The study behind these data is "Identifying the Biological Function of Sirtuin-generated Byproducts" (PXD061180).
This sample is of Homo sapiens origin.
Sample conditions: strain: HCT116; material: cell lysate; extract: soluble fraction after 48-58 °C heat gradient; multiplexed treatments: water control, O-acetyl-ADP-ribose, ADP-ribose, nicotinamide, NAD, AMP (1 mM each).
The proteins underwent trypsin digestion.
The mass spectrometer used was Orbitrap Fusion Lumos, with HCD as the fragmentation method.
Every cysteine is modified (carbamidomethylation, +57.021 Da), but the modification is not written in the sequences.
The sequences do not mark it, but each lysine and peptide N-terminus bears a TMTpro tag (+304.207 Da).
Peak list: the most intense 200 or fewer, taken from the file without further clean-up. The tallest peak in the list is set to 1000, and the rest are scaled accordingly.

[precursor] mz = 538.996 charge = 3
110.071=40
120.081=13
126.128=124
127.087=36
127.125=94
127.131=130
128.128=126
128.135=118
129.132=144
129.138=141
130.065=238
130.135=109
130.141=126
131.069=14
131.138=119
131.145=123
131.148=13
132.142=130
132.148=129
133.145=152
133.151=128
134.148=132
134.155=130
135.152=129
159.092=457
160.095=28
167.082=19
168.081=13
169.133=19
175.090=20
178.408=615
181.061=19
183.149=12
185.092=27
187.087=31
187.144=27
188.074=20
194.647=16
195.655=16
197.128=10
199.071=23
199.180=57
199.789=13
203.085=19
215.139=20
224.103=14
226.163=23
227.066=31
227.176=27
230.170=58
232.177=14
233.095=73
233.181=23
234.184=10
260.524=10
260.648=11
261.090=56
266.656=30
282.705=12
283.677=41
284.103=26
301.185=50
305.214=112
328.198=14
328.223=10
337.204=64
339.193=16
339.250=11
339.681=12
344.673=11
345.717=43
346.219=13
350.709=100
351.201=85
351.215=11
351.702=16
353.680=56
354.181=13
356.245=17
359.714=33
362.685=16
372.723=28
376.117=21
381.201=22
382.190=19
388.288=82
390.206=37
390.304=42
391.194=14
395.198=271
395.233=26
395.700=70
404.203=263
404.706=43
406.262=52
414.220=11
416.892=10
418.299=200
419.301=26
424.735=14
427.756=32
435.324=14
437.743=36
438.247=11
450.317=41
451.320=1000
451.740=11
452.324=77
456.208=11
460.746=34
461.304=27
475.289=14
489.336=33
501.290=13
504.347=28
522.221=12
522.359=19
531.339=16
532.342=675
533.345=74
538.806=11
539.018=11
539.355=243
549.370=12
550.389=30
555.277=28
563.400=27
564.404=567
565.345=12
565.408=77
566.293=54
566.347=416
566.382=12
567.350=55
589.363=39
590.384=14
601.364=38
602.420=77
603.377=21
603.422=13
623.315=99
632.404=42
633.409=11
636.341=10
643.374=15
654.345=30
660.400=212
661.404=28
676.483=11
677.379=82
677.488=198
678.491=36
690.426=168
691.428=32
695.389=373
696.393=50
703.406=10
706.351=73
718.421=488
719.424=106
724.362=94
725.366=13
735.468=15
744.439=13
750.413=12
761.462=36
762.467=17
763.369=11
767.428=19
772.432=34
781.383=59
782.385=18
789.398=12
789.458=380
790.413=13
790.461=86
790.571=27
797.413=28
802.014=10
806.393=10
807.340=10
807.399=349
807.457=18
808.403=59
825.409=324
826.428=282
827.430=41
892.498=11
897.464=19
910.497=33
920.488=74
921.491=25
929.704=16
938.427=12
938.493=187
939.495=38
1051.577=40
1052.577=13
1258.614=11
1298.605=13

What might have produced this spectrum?
TCGTTLLLK (prob. 99%)

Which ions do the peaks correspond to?
451.320 (y(1)), 564.404 (y(2)), 807.399 (b(5)-H2O), 825.409 (b(5)), 677.488 (y(3)), 938.493 (b(6)), 133.145 (reporter), 129.132 (reporter), 129.138 (reporter), 134.148 (reporter), 127.131 (reporter), 134.155 (reporter), 132.142 (reporter), 135.152 (reporter), 132.148 (reporter), 133.151 (reporter), 128.128 (reporter), 130.141 (reporter), 126.128 (reporter), 131.145 (reporter), 131.138 (reporter), 128.135 (reporter), 305.214 (cleaved tag), 130.135 (reporter), 623.315 (b(3)), 724.362 (b(4)), 127.125 (reporter), 452.324 (y(1) isotope), 565.408 (y(2) isotope), 920.488 (b(6)-H2O), 706.351 (b(4)-H2O), 808.403 (b(5)-H2O isotope), 566.293 (b(2)), 406.262 (b(1)), 1051.577 (b(7)), 939.495 (b(6) isotope), 678.491 (y(3) isotope), 910.497 (a(6)), 797.413 (a(5)), 790.571 (y(4)), 921.491 (b(6)-H2O isotope), 226.163 (y(1)^2), 1052.577 (b(7) isotope), 131.148 (reporter), 725.366 (b(4) isotope), 282.705 (y(2)^2), 339.250 (y(3)^2), 328.223 (int. TLL)

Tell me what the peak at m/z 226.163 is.
m/z 226.163 corresponds to y(1)^2, i.e. the last residue (K), charge 2+.

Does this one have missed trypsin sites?
Zero missed sites.

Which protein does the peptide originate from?
S-adenosylmethionine decarboxylase proenzyme (AMD1, P17707), residues 81 to 89.